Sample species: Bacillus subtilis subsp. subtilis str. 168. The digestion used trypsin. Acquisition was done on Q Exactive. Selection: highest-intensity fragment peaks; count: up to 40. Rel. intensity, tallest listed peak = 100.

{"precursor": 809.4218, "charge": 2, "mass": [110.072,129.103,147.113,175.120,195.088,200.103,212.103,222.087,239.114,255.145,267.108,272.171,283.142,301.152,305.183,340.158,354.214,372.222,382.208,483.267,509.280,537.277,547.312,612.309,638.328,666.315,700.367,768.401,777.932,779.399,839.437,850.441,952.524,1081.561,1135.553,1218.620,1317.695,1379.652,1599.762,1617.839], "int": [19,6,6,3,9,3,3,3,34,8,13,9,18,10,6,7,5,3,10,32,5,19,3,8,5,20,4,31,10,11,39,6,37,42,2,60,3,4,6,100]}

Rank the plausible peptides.
AGATVHELAGVEPNPR 99%

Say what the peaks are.
p at 1617.839; y11 at 1218.620; y10 at 1081.561; y8 at 839.437; y9 at 952.524; int(HE-CO) at 239.114; y4 at 483.267; y7 at 768.401; b7 at 666.315; b6 at 537.277; immonium H at 110.072; b4-H2O at 283.142; int(HE) at 267.108; b8 at 779.399; b5-H2O at 382.208; b4 at 301.152; y2 at 272.171; y5 at 612.309; y2-NH3 at 255.145; b9 at 850.441; a6 at 509.280; a7 at 638.328; y1 at 175.120; y12 at 1317.695; int(PN) at 212.103; b3 at 200.103

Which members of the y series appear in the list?
y1, y2, y4, y5, y7, y8, y9, y10, y11 and y12.

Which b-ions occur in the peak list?
b3, b4, b6, b7, b8 and b9.

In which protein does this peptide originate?
Probable NADH-dependent butanol dehydrogenase 1 (yugJ, O05239), residues 58 to 73.